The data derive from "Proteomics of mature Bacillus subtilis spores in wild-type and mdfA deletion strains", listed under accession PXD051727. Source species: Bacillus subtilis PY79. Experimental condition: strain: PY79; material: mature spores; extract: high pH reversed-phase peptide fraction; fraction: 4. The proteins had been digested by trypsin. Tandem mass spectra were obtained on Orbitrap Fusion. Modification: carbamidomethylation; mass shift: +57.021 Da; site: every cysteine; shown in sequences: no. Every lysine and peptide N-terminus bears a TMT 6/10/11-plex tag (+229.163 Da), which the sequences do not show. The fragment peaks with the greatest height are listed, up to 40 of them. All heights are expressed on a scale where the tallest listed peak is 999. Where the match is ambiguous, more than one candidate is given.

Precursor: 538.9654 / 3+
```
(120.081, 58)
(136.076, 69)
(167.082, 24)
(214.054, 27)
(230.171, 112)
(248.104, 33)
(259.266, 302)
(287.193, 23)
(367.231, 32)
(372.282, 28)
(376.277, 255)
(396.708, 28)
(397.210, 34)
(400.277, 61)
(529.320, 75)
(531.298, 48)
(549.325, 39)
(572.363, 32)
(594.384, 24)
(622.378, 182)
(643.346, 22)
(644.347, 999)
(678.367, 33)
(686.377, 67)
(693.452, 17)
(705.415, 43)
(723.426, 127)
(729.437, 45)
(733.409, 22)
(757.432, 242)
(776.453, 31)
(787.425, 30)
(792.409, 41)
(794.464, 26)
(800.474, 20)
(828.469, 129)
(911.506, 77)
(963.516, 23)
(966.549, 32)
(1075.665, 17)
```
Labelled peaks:
  136.076 imm Y
  230.171 cleaved tag
  287.193 b1
  372.282 a2
  376.277 y1
  400.277 b2
  529.320 b3
  622.378 y3-CH4SO
  644.347 b4
  686.377 y3
  723.426 y4-CH4SO
  729.437 a5
  757.432 b5
  787.425 y4
  794.464 y5-CH4SO
  800.474 a6
  828.469 b6
  911.506 b7-H2O
Interpretation: GIEDIATM(ox)YK (secure, 99%)
Chemical formula: C66[13C]8H121N13[15N]2O22S
Matched intensity: 73%
Protein match: Catabolite control protein A (ccpA, P25144)
Residues: 82-91
Species: Bacillus subtilis
Precursor neutral mass: 1613.874 Da
Order taken from the database: M8-Y9